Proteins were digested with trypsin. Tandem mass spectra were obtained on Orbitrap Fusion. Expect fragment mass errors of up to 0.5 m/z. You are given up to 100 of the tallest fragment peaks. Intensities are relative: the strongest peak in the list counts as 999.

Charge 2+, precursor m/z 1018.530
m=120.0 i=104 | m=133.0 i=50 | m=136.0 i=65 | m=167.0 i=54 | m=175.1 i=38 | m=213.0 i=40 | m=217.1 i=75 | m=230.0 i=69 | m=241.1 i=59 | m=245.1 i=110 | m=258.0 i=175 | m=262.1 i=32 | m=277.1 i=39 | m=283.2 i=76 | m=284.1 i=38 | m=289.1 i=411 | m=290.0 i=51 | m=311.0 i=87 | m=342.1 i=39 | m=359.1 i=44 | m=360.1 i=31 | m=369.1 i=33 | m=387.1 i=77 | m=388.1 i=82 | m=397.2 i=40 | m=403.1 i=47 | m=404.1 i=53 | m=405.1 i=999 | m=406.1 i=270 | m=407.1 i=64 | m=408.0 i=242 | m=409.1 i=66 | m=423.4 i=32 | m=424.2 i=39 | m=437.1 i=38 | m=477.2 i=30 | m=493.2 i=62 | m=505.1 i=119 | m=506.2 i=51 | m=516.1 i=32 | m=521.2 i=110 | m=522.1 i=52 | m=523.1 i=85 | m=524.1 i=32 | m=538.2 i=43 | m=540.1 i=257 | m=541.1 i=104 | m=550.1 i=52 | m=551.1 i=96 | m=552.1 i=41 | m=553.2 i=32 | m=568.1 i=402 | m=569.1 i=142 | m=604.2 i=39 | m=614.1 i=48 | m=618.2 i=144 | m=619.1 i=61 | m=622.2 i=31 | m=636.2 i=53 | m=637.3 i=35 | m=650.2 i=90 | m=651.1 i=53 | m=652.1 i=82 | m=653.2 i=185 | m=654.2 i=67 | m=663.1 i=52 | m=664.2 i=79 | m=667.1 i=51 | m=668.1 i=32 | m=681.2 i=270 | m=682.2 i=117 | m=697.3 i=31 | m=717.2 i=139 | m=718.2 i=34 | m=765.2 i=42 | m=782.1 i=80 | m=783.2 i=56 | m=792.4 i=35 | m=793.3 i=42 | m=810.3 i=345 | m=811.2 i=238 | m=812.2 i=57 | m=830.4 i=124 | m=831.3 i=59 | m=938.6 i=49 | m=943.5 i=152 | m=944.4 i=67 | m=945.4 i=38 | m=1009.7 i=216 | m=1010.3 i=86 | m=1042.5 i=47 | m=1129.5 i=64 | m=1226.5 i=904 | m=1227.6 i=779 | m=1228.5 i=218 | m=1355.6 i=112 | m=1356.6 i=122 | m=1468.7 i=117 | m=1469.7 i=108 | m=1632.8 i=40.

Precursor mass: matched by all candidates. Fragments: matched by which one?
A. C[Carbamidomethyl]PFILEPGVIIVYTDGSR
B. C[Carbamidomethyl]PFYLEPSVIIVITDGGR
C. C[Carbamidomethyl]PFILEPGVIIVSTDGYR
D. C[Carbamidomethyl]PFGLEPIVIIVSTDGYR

C[Carbamidomethyl]PFYLEPSVIIVITDGGR, choice B.

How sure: firm
Fragment matches: Imm-F at 120.0 | a1 at 133.0 | Imm-Y at 136.0 | y1 at 175.1 | a2 at 230.0 | b2 at 258.0 | y3 at 289.1 | y4 at 404.1 | b3 at 405.1 | b3+i at 406.1 | y5 at 505.1 | y5+i at 506.2 | a4 at 540.1 | b4-H2O at 550.1 | b4-NH3 at 551.1 | b4-NH3+i at 552.1 | b4 at 568.1 | b4+i at 569.1 | y6 at 618.2 | y6+i at 619.1 | a5 at 653.2 | b5-H2O at 663.1 | b5 at 681.2 | b5+i at 682.2 | y7 at 717.2 | y7+i at 718.2 | b6-NH3 at 793.3 | b6 at 810.3 | y8 at 830.4 | y8+i at 831.3 | y17(2+) at 938.6 | y9 at 943.5 | y9+i at 944.4 | precursor-H2O(2+) at 1009.7 | y10 at 1042.5 | y11 at 1129.5 | y12 at 1226.5 | y12+i at 1227.6 | y13 at 1355.6 | y14 at 1468.7 | y14+i at 1469.7 | b14 at 1632.8